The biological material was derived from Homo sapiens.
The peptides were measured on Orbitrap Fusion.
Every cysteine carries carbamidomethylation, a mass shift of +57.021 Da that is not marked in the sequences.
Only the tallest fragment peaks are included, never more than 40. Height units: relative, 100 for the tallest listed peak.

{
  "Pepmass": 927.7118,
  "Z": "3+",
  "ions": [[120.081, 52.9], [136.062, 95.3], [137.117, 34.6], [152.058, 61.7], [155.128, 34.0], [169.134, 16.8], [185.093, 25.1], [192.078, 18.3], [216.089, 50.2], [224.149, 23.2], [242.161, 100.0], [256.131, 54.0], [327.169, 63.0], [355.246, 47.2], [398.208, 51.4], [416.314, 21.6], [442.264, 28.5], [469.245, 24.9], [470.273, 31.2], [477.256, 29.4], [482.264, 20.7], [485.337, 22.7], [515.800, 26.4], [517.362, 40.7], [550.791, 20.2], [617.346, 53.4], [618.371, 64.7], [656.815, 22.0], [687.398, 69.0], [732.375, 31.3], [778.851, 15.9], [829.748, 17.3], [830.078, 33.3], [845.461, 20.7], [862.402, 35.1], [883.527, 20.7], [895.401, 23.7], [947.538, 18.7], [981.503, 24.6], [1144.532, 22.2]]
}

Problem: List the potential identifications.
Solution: SDLR[+10.0083]K[+8.0142]S[+79.9663]PVFS[+79.9663]DEDS[+79.9663]DLDFDISK[+8.0142]
Confidence: confident

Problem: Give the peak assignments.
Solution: 120.081 Imm-F, 137.117 y1-H2O, 155.128 y1, 224.149 y2-H2O, 242.161 y2, 355.246 y3, 416.314 LR[+10.0083]K[+8.0142] internal, 442.264 b8-H3PO4++, 470.273 y4, 482.264 b4, 515.800 b9-H3PO4++, 617.346 y5, 618.371 b5, 656.815 b11-H3PO4++, 687.398 b6-H3PO4, 732.375 y6, 778.851 b13-H3PO4++, 845.461 y7, 883.527 b8-H3PO4, 981.503 b8, 1144.532 y10-H3PO4